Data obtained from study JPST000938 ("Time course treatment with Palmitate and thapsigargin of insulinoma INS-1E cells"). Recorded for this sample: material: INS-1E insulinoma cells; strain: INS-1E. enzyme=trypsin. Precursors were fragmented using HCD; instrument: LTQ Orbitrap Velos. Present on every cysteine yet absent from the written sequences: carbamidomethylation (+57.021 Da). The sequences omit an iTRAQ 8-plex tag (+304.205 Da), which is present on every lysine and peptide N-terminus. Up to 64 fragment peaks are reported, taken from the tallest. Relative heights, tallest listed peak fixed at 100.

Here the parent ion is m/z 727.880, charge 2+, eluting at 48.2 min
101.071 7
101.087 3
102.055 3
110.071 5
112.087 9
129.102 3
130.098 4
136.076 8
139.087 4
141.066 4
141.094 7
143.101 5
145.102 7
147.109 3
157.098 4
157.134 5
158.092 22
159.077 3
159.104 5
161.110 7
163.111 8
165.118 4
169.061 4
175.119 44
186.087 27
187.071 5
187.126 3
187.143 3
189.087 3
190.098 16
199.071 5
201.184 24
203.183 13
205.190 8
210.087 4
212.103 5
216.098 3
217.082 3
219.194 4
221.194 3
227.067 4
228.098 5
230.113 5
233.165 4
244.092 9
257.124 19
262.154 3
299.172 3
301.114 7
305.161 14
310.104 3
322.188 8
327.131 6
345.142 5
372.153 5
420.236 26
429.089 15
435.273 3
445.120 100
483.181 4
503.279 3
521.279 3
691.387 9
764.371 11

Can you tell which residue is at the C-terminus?
Arginine (R)

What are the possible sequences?
DTQDANAIFR
Chance of being right: 0.99

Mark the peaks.
| m/z | ion |
|---|---|
| 101.071 | imm. Q |
| 112.087 | imm. R-NH3 |
| 158.092 | y1-NH3 |
| 175.119 | y1 |
| 257.124 | int. ANA |
| 299.172 | int. NAI |
| 301.114 | int. DAN |
| 305.161 | y2-NH3 |
| 322.188 | y2 |
| 327.131 | int. TQD-H2O |
| 345.142 | int. TQD |
| 372.153 | int. DANA |
| 420.236 | b1 |
| 435.273 | y3 |
| 503.279 | b2-H2O |
| 521.279 | b2 |
| 691.387 | y6 |
| 764.371 | b4 |

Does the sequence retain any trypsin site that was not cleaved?
No site was missed.

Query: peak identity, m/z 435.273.
The peak at m/z 435.273 is assigned to y3, which represents the last 3 residues (IFR), charge 1+.